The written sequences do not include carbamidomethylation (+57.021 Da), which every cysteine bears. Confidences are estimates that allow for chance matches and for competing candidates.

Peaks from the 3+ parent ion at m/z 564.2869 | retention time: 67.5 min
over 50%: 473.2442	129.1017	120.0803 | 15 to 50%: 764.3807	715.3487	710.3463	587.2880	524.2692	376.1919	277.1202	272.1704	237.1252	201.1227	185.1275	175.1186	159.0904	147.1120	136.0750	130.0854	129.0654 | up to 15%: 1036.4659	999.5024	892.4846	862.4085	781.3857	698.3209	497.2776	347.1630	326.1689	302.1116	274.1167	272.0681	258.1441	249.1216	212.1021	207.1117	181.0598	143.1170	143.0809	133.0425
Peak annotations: y1 (175.1186); y4 (376.1919); y5 (473.2442); y5(2+) (237.1252); y6 (587.2880); y7 (715.3487); y8 (862.4085); y10 (1036.4659); b2 (185.1275); y7-NH3 (698.3209); internal PGG (212.1021); internal TGV (258.1441); imm(F) (120.0803)
Possible sequences:
1. IAVNTGVSSFQNPGGSR | 0.99
PTMs: none
Calculated mass: 1689.8434 Da
Precursor mass error: -2.7 ppm
Explained intensity: 40%
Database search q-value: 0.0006
Protein match: ADAM17 (MEDL_63361, A0A8S3VAE9)
Residues: 298-314
Protein's organism: Mytilus edulis
Neutral mass: 1689.839 Da

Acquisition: The specimen is from Mytilus edulis. Recorded for this sample: material: digestive gland mitochondria; extract: phosphoprotein enrichment; treatment: normoxic control. The peptides result from digestion with trypsin. The mass spectrometer used for acquisition was Q Exactive.